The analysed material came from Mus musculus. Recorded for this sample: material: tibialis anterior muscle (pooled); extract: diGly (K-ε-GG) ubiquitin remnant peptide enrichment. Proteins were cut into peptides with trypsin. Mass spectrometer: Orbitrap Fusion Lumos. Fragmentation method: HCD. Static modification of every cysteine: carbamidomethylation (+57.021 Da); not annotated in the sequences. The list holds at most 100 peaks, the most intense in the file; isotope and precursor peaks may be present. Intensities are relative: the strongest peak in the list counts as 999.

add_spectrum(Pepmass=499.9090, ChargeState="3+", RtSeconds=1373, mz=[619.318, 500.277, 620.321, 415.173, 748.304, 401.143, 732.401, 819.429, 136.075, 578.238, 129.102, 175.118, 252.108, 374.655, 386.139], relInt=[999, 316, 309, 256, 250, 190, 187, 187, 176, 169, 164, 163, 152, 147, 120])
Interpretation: HNYYTSISK[GG]DR (99%)
Theoretical neutral mass: 1496.7008 Da
Explained intensity: 79%
Protein: Phosphoglycerate mutase 2 (Pgam2, O70250)
Position in protein: 130-140
Precursor neutral mass: 1496.705 Da
Peaks accounted for: {"619.318": "y4", "620.321": "y4 M+1", "415.173": "b3", "748.304": "b6-H2O", "732.401": "y5", "819.429": "y6", "136.075": "imm. Y", "578.238": "b4", "175.118": "y1", "252.108": "b2", "374.655": "b6-H2O^2+"}